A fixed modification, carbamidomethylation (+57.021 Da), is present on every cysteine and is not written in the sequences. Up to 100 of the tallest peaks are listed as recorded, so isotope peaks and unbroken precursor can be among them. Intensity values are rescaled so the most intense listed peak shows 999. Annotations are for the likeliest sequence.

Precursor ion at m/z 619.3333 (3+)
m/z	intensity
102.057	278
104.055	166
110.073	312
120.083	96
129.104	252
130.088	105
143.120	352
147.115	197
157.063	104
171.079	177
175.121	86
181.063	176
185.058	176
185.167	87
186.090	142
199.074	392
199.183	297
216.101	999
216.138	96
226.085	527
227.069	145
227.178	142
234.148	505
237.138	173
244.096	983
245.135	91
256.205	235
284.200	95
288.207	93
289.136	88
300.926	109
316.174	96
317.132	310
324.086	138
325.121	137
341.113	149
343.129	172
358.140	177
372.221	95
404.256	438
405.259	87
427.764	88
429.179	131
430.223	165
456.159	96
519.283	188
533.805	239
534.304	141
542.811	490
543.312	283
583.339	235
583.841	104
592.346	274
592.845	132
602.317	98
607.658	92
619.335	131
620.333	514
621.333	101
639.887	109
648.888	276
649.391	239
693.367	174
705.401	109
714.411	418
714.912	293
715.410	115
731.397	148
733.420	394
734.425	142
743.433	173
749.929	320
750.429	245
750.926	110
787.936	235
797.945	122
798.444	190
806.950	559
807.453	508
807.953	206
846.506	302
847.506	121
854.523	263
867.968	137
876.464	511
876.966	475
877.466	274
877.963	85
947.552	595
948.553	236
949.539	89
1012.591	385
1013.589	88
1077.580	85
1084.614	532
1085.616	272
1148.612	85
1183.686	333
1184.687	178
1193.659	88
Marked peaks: 102.057 is immonium E, 104.055 is immonium M, 110.073 is immonium H, 129.104 is y1-H2O, 130.088 is y1-NH3, 147.115 is y1, 186.090 is internal NA, 199.183 is internal LI-CO, 216.101 is a2, 216.138 is y2-H2O, 226.085 is b2-H2O, 227.069 is b2-NH3, 227.178 is internal LI, 234.148 is y2, 237.138 is internal VH, 244.096 is b2, 245.135 is internal MI, 316.174 is internal AMI, 317.132 is internal NAM, 341.113 is b3-NH3, 358.140 is b3, 404.256 is y4, 405.259 is y4 isotope, 429.179 is b4, 519.283 is y5, 533.805 is y10-H2O++, 534.304 is y10-H2O++ isotope, 542.811 is y10++, 543.312 is y10++ isotope, 583.339 is y11-H2O++, 583.841 is y11-H2O++ isotope, 592.346 is y11++, 592.845 is y11++ isotope, 602.317 is y6-H2O, 619.335 is precursor+++, 639.887 is y12-H2O++, 648.888 is y12++, 649.391 is y12++ isotope, 705.401 is y13-H2O++, 714.411 is y13++, 714.912 is y13++ isotope, 715.410 is y13++ 2nd isotope, 733.420 is y7, 734.425 is y7 isotope, 749.929 is y14++, 750.429 is y14++ isotope, 750.926 is y14++ 2nd isotope, 797.945 is y15-H2O++, 798.444 is y15-NH3++, 806.950 is y15++, 807.453 is y15++ isotope, 807.953 is y15++ 2nd isotope, 846.506 is y8, 847.506 is y8 isotope, 947.552 is y9, 948.553 is y9 isotope, 1084.614 is y10, 1085.616 is y10 isotope, 1183.686 is y11, 1184.687 is y11 isotope
Putative peptide: NENAMIVHTLITDGLSK
Est. probability: 0.99
Modifications: none | Elemental formula: C79H134N22O27S | Cleavages seen: 13 of 16 | Taxon: Carnobacterium maltaromaticum | Neutral mass: 1854.978 Da

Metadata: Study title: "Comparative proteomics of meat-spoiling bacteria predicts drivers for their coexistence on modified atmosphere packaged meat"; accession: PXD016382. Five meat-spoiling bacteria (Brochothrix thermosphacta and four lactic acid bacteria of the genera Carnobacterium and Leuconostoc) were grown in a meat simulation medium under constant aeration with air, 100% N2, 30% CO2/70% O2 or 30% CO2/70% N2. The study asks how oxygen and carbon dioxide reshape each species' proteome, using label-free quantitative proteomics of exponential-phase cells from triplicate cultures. Conditions of this sample: material: bacterial cells; medium: meat simulation medium; time: exponential growth phase. The proteins had been digested by trypsin. Fragmentation: HCD; instrument: Q Exactive HF-X.